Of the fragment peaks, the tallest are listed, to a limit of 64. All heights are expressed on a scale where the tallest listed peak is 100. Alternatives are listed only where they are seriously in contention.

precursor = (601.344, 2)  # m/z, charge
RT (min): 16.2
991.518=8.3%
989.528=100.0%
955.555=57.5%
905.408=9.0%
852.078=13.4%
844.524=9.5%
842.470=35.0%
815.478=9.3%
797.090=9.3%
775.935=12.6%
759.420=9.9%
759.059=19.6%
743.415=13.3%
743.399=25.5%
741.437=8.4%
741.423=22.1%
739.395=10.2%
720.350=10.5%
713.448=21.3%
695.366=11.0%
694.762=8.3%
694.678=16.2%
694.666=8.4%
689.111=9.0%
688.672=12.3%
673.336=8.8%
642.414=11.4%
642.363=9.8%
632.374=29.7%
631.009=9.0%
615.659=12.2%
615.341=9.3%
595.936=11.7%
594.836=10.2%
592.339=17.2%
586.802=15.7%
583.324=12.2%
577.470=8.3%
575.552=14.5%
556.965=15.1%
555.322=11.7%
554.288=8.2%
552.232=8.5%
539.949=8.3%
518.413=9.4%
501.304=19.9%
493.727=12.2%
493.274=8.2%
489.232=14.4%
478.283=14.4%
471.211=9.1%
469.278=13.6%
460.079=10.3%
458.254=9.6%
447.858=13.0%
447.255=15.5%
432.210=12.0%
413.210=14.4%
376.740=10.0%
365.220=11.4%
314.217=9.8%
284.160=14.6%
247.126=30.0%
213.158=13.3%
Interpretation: LVTSKLAGGQVE
Probability correct: 0.90
Modifications: none; Formula: C52H92N14O18; Share of listed intensity explained: 34%; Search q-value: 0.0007; Organism: Mus musculus; Residues the ladder does not order: L1-V2, T3-L6, G9-Q10, V11-E12
Marked peaks: 989.53 = y(10); 955.56 = b(10); 247.13 = y(2); 713.45 = b(7); 592.34 = prec-H2O++; 478.28 = b(10)++; 489.23 = y(5); 469.28 = b(10)-H2O++; 213.16 = b(2); 432.21 = y(4); 642.41 = b(6); 376.74 = b(8)-H2O++; 471.21 = y(5)-H2O

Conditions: The sample was prepared from Mus musculus. Recorded for this sample: material: kidney; extract: endogenous peptide extract. These are peptides measured without any protease digest. Instrument used: timsTOF HT.